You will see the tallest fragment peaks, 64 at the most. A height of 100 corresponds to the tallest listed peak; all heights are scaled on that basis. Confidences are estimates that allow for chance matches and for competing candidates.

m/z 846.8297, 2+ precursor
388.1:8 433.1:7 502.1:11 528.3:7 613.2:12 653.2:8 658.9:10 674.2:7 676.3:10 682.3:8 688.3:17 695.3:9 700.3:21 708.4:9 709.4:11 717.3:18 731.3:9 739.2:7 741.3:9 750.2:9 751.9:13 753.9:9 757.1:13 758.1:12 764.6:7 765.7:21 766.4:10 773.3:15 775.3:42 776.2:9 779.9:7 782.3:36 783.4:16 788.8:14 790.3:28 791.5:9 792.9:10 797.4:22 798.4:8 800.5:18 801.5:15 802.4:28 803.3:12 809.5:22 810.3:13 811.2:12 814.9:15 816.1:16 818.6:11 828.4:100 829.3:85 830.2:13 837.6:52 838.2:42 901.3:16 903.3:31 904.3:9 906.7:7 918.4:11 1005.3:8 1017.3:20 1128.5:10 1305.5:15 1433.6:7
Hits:
1. VC(+57.02)QC(+57.02)QNGASC(+57.02)DHISG (confidence 99%)
Calculated monoisotopic mass: 1691.6450 Da; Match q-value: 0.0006; Precursor neutral mass: 1691.645 Da
Peak assignments: 528.3 [y5]; 688.3 [y6]; 775.3 [y7]; 903.3 [y9]; 1017.3 [y10]; 1305.5 [y12]; 653.2 [y12++]; 1433.6 [y13]; 717.3 [y13++]; 797.4 [y14++]; 388.1 [b3]; 676.3 [b5]; 790.3 [b6]; 918.4 [b8]; 1005.3 [b9]; 709.4 [b12++]; 809.5 [b14++]; 773.3 [b6-NH3]; 901.3 [b8-NH3]; 837.6 [precursor-H2O++]; 776.2 [y7 iso1]; 904.3 [y9 iso1]

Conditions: Experimental condition: run type: standard; material: synthetic tryptic peptide pool. The instrument was Orbitrap Fusion ETD, and the fragmentation method was CID. Fragment tolerance: 0.5 m/z. The peptides are synthetic standards.